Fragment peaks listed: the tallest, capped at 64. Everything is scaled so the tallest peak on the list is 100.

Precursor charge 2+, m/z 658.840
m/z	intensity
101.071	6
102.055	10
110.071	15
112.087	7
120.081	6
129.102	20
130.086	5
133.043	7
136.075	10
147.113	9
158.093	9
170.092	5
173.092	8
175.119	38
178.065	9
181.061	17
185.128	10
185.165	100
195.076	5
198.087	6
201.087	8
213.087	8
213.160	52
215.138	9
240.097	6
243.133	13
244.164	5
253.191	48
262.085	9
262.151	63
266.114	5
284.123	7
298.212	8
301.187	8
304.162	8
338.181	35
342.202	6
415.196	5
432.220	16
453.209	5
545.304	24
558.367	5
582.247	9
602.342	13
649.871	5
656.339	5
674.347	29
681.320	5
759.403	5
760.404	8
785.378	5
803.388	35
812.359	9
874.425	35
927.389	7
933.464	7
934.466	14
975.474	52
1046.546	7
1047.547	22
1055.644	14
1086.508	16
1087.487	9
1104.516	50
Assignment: VLETAEEIQER
Certainty: firm
Modified residues: none | Theoretical neutral mass: 1315.6620 Da | Explained intensity: 55% | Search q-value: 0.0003
Peak annotations: 185.17 a2; 213.16 b2; 975.47 y8; 1104.52 y9; 175.12 y1; 803.39 y6; 874.43 y7; 674.35 y5; 545.30 y4; 432.22 y3; 1086.51 y9-H2O; 243.13 int. LE; 102.06 imm E; 215.14 int. LE-CO; 1087.49 y9-NH3; 158.09 y1-NH3; 201.09 int. AE; 304.16 y2; 173.09 int. TA; 112.09 imm R-NH3; 101.07 imm Q; 342.20 b3; 415.20 y3-NH3; 785.38 y6-H2O; 656.34 y5-H2O

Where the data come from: Digestion of the proteins employed trypsin. Fragmentation by HCD; spectra measured on Q Exactive HF.